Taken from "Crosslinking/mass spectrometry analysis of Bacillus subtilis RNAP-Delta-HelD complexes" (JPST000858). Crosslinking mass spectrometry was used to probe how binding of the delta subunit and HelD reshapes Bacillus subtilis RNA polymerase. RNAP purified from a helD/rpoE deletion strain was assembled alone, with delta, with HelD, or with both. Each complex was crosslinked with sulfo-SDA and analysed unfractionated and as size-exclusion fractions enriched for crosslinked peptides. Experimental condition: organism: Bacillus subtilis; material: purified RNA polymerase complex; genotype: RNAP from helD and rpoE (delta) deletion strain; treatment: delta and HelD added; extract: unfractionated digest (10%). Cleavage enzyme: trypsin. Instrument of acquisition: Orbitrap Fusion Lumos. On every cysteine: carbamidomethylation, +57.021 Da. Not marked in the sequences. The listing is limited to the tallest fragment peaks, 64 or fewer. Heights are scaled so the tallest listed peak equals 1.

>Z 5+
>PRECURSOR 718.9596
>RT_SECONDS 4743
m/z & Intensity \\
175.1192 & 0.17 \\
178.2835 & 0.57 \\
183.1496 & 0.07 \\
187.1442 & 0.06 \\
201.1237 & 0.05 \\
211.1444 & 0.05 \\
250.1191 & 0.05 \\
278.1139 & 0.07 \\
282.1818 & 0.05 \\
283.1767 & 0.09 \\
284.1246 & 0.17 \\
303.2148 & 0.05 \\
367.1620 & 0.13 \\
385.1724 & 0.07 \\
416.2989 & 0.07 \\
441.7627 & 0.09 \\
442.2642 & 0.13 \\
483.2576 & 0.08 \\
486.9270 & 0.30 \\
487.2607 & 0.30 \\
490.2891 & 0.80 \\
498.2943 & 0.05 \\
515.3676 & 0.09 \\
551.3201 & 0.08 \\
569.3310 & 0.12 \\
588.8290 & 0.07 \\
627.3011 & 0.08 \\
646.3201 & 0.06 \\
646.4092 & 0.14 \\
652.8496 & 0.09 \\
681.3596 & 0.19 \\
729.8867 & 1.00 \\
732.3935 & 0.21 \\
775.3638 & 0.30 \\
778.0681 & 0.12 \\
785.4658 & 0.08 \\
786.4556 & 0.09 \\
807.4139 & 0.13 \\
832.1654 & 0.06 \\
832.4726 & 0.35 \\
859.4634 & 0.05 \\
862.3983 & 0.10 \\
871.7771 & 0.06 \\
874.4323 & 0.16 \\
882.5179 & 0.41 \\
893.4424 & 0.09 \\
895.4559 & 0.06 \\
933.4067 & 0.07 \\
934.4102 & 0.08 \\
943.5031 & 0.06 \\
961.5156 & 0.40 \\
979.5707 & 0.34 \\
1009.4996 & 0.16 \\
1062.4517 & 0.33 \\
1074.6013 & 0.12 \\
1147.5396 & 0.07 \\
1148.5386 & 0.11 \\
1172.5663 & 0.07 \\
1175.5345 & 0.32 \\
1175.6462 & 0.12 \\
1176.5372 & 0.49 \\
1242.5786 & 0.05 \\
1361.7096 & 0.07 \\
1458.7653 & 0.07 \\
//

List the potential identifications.
APISSLYYNYSPGKAEYEVPGETIEGEMVLKR
ID confidence: 99%

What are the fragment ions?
{"y1": 175.1192, "y2": 303.2148, "y3": 416.2989, "y4": 515.3676, "y5": 646.4092, "y7": 832.4726, "y8": 961.5156, "y9": 1074.6013, "y10": 1175.6462, "y11++": 652.8496, "y12": 1361.7096, "y12++": 681.3596, "y13": 1458.7653, "y13++": 729.8867, "y13+++": 486.9270, "y21+++": 778.0681, "b3": 282.1818, "b6": 569.3310, "b7": 732.3935, "b8": 895.4559, "b9": 1009.4996, "b10": 1172.5663, "y8-H2O": 943.5031, "b6-H2O": 551.3201, "b11-NH3": 1242.5786, "internal PGK": 283.1767, "internal PGE": 284.1246, "internal PGET": 385.1724, "internal PGKAE": 483.2576, "internal PISSL": 498.2943, "internal PGETIE": 627.3011, "internal PGKAEY": 646.3201, "y13+++ 13C": 487.2607}

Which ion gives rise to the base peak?
mz=729.8867; ion=y13++; description=the last 13 residues (PGETIEGEMVLKR), charge 2+

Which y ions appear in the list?
y1, y2, y3, y4, y5, y7, y8, y9, y10, y11, y12, y13 and y21.

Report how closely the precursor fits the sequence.
The theoretical value, m/z 718.9603, yields a relative error of -1.0 ppm.

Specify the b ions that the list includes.
b3, b6, b7, b8, b9 and b10.